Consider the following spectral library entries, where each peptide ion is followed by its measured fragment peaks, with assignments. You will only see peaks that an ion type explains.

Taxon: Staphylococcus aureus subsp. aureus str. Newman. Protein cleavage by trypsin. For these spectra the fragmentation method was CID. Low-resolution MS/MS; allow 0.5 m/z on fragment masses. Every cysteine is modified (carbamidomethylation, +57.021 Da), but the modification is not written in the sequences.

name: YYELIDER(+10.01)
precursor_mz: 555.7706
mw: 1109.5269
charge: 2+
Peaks
299.14; 50 [a2]
314.24; 14 [y2]
327.12; 30 [b2]
429.30; 23 [y3]
456.26; 29 [b3]
541.34; 7 [a4]
542.38; 35 [y4]
546.58; 80 [parent-H2O(2+)]
569.37; 10 [b4]
637.36; 5 [y5-H2O]
655.49; 100 [y5]
656.43; 11 [y5+i]
682.44; 12 [b5]
766.53; 6 [y6-H2O]
784.54; 92 [y6]
797.39; 11 [b6]
926.59; 6 [b7]
947.67; 5 [y7]
Assignment confidence: secure

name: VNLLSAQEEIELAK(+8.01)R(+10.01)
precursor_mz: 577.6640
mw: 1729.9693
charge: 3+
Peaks
214.10; 8 [b2]
327.27; 7 [b3]
423.28; 3 [b4-NH3]
440.33; 3 [b4]
602.82; 10 [y10(2+)]
646.45; 93 [y11(2+)]
702.96; 89 [y12(2+)]
759.49; 100 [y13(2+)]
816.50; 21 [y14(2+)]
Assignment confidence: secure

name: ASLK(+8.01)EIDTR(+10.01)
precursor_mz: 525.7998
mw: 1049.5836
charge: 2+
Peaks
185.16; 3 [y1]
268.09; 4 [y2-H2O]
286.14; 87 [y2]
401.26; 2 [y3]
408.27; 2 [b4]
446.90; 5 [y7(2+)]
490.31; 4 [y8(2+)]
497.31; 12 [y4-NH3]
498.31; 2 [y4-NH3+i]
514.24; 9 [y4]
516.70; 57 [parent-H2O(2+)]
537.33; 5 [b5]
643.39; 19 [y5]
650.42; 5 [b6]
747.45; 12 [b7-H2O]
765.45; 100 [b7]
766.35; 5 [b7+i]
779.43; 5 [y6]
Assignment confidence: secure